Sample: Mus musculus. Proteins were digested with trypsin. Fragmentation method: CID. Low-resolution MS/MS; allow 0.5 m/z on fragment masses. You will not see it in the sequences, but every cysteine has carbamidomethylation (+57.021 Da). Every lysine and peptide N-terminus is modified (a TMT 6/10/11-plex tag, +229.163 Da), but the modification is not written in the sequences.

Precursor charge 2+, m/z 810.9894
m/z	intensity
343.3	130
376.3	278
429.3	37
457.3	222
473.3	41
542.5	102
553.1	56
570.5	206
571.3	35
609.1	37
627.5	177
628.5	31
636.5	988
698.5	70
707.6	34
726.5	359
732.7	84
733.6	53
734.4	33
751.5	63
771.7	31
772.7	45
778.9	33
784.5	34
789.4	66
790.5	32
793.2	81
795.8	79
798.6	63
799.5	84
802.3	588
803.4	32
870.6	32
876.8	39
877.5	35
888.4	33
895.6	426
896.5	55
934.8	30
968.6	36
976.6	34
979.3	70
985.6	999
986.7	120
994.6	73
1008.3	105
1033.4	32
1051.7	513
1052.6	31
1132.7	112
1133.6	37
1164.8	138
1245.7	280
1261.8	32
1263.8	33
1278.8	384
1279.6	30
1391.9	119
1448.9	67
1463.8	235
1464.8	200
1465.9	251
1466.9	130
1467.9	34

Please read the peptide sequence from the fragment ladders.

For the precursor at m/z 810.9894 in charge state 2+, the neutral mass is 1619.964 Da.

y ions in order from the C-terminus, measured from water plus a proton (19.018):
y1 376.3: +357.3 = K(+229.16)
y3 636.5: +260.2 = a gap that may be E + M, or F + L/I, or L/I + M(+15.99), or P + Y (this step gives no order)
y4 751.5: +115.0 = D
y6 895.6: +144.1 = a gap that may be G + S (this step gives no order)
y7 994.6: +99.0 = V
y8 1051.7: +57.1 = G
y9 1164.8: +113.1 = L/I
y10 1278.8: +114.0 = N
Between the last y ion and the whole peptide (MH+): 342.2 = L/I with the terminal +229.16

b ladder, starting at 1.007 for a proton, read from the N-terminus:
b1 343.3: +342.3 = L/I with the terminal +229.16
b2 457.3: +114.0 = N
b3 570.5: +113.2 = L/I
b4 627.5: +57.0 = G
b5 726.5: +99.0 = V
b7 870.6: +144.1 = a gap that may be G + S (this step gives no order)
b8 985.6: +115.0 = D
b9 1132.7: +147.1 = F
b10 1245.7: +113.0 = L/I
The whole peptide (MH+ - H2O) lies 357.3 above the last b ion, matching K(+229.16)

What the steps support is LNLGV[144.1 Da]DFLK; they leave the rest open. L = Leu or Ile.

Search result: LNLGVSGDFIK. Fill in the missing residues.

144.1: SG, 144.053 by calculation
Its calculated mass is 1619.965 Da, and the precursor gives 1619.964.

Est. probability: 99%
Fragment matches:
376.3 y1
636.5 y3
751.5 y4
895.6 y6
994.6 y7
1051.7 y8
1164.8 y9
1278.8 y10
343.3 b1
457.3 b2
570.5 b3
627.5 b4
726.5 b5
870.6 b7
985.6 b8
1132.7 b9
1245.7 b10
877.5 y6-18
976.6 y7-18
1261.8 y10-17
968.6 b8-17
429.3 a2
542.5 a3
698.5 a5
802.3 precursor-18^2
571.3 b3 isotope
628.5 b4 isotope
896.5 y6 isotope
986.7 b8 isotope
1052.6 y8 isotope
1133.6 b9 isotope
1279.6 y10 isotope